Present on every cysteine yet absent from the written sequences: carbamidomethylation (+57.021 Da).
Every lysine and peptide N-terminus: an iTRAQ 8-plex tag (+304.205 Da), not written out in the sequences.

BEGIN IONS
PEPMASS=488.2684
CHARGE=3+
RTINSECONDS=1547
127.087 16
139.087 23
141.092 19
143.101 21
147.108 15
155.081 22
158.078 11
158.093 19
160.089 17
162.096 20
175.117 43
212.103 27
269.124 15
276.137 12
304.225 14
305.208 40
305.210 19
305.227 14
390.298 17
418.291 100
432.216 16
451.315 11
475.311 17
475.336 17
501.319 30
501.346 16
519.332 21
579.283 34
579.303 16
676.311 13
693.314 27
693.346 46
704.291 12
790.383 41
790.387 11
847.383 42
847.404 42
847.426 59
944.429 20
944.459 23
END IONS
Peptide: ITPGPNFQER
Estimated probability: 99%
Could also be: none close
Intensity explained: 43% | Bonds covered: 8 of 9 | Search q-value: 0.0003 | Taxon: Felis catus | Observed mass: 1461.783 Da
Fragment matches: 418.291 b1 | 175.117 y1 | 847.404 y7 | 790.383 y6 | 579.283 y4 | 693.314 y5 | 944.459 y8 | 519.332 b2 | 158.093 y1-NH3 | 305.210 whole tag | 390.298 a1 | 432.216 y3 | 269.124 int(GPN) | 676.311 y5-NH3

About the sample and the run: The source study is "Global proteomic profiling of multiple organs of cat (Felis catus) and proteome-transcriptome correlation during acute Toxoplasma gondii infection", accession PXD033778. The specimen is from Felis catus. Sample details: time: 7 days post-infection. Protease used: trypsin. Acquired on TripleTOF 5600.